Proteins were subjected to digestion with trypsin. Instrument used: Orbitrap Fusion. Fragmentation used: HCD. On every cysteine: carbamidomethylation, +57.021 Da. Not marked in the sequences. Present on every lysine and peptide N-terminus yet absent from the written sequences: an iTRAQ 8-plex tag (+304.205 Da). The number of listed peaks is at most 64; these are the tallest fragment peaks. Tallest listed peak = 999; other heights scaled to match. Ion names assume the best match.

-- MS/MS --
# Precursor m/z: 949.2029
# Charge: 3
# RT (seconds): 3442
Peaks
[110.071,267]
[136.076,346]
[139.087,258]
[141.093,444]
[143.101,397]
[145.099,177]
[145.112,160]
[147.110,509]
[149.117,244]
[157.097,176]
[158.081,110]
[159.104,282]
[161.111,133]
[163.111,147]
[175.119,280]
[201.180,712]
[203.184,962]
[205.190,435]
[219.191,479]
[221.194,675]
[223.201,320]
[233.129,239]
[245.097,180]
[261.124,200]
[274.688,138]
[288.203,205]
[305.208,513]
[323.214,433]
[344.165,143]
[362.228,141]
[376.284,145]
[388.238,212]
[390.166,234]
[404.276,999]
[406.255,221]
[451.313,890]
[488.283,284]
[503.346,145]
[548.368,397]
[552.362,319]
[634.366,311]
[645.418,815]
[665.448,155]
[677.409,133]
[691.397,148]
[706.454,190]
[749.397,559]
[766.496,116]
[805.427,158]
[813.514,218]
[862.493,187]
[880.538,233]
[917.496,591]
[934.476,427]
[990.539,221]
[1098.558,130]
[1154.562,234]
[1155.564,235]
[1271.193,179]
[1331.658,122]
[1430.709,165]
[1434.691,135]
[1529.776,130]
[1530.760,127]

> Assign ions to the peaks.
y1 +K 451.313, y2 +T 552.362, y3 +L 665.448, y4 +T 766.496, y5 +N 880.538, y7 2+ +KV 706.454, b1 +T 406.255, b3 +LD 634.366, b4 +D 749.397, b5 +L 862.493, b6 +Q 990.539, b10 1434.691

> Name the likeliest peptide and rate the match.
TLDDLQAEEDKVNTLTK (very high)

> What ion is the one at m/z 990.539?
m/z 990.539 is assigned as b6, that is, the first 6 residues (TLDDLQ), charge 1+.

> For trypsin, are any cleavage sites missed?
1 found, after K11.

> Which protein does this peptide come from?
Myosin-2 (MYH2, Q9TV63), residues 1010 to 1026; number of other genes with the same peptide: 12.

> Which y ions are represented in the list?
y1, y2, y3, y4, y5 and y7.